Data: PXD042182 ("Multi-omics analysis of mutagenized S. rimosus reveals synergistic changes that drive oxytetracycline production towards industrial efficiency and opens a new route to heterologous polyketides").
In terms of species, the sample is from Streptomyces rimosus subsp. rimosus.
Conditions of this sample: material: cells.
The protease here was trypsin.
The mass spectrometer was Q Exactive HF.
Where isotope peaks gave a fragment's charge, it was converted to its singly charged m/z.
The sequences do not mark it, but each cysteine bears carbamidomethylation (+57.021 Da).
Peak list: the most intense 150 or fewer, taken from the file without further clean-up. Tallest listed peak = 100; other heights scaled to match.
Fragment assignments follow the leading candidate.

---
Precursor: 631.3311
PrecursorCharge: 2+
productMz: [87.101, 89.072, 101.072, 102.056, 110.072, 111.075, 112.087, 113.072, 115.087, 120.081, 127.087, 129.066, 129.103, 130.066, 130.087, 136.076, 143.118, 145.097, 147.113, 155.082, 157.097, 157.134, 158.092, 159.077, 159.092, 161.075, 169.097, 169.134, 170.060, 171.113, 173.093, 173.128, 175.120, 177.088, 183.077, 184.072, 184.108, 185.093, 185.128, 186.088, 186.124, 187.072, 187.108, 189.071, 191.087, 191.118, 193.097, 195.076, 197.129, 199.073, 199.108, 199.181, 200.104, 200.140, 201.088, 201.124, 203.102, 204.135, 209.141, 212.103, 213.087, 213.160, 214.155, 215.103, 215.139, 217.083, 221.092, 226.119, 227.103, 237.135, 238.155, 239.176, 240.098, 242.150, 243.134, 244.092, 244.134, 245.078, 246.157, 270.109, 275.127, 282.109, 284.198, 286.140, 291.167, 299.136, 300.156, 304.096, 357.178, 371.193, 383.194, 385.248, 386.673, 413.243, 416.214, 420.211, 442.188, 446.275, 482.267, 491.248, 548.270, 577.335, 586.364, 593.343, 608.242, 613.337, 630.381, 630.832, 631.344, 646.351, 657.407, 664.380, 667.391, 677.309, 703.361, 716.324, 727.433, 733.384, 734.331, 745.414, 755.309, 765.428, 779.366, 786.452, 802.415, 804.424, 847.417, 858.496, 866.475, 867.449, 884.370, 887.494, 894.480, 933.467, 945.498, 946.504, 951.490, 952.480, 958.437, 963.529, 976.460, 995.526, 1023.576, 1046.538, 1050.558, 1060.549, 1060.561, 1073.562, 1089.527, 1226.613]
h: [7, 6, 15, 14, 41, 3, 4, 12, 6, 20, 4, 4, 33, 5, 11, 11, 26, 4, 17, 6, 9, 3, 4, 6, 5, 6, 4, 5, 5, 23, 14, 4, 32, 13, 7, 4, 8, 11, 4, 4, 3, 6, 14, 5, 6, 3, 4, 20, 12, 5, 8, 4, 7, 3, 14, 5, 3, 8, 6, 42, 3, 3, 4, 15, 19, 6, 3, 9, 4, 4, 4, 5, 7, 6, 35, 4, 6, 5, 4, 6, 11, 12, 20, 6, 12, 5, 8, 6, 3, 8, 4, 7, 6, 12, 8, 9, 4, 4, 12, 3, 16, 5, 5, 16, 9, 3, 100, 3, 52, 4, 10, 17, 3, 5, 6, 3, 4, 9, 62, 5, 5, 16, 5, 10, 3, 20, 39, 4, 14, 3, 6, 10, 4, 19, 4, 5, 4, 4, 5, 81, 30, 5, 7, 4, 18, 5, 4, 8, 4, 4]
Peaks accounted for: 175.12: y1; 446.28: y4; 593.34: y5; 664.38: y6; 765.43: y7; 866.48: y8; 963.53: y9; 482.27: y9++; 1050.56: y10; 212.10: b2; 299.14: b3; 158.09: y1-NH3; 946.50: y9-NH3; 195.08: b2-NH3; 282.11: b3-NH3; 184.11: a2; 286.14: SPT internal; 300.16: PTT internal; 371.19: PTTA internal; 383.19: PSPT internal; 112.09: imm. R-NH3; 120.08: imm. F
Call: NPSPTTAFALSR
How sure: 0.99
Modified residues: none
Molecular formula: C55H88N16O18
Intensity explained: 22%
Backbone bonds with an ion: 8 of 11
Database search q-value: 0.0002
Protein: 2-oxoglutarate oxidoreductase subunit KorB (korB, A0ABY3Z4E1)
Location: 296-307
Protein's organism: Streptomyces rimosus
Measured neutral mass: 1260.648 Da
Residues the ladder does not order: N1-P2, A9-S11